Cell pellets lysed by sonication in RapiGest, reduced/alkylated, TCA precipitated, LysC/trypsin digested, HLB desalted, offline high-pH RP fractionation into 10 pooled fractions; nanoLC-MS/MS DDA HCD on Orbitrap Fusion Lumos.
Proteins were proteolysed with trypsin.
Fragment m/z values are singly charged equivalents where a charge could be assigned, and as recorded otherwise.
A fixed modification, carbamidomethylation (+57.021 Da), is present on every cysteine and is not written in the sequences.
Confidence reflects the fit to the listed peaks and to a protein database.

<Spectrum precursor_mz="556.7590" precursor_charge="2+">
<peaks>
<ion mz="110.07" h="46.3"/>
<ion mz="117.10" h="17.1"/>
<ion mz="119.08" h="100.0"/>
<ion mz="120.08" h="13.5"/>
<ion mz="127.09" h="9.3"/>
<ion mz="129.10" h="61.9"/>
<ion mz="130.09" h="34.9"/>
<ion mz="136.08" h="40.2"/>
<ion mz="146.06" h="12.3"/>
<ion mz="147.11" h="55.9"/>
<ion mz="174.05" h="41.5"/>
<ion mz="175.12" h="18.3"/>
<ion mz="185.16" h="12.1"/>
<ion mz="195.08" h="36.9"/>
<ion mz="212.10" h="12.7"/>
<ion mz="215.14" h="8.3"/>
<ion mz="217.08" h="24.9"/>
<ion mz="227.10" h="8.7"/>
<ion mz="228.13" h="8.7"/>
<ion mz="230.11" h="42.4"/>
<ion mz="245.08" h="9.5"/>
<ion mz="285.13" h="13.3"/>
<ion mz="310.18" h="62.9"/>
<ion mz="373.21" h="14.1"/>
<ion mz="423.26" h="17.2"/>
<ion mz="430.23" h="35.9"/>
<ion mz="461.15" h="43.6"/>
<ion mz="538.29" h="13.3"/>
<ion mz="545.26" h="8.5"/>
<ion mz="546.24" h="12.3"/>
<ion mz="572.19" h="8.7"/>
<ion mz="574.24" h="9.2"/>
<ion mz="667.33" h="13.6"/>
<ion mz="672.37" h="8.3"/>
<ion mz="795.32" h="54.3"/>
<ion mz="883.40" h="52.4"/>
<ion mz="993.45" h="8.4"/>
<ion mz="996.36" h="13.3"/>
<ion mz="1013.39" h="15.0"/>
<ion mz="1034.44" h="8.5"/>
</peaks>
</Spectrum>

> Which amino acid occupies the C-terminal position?
Residue: lysine (K).

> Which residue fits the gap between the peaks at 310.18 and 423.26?
A difference of 113.08 is observed; it matches leucine or isoleucine (L/I), residue mass 113.08.

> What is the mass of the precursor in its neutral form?
1111.503 Da; that is (m/z − 1.00728) times 2.

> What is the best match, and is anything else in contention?
TQSEEDIYK
Assignment confidence: 0.99
Competing matches: n/a

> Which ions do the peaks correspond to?
129.10 -> y1-H2O, 130.09 -> y1-NH3, 136.08 -> Imm-Y, 147.11 -> y1, 212.10 -> b2-H2O, 230.11 -> b2, 310.18 -> y2, 423.26 -> y3, 461.15 -> internal SEED, 538.29 -> y4, 667.33 -> y5, 883.40 -> y7, 993.45 -> y8-H2O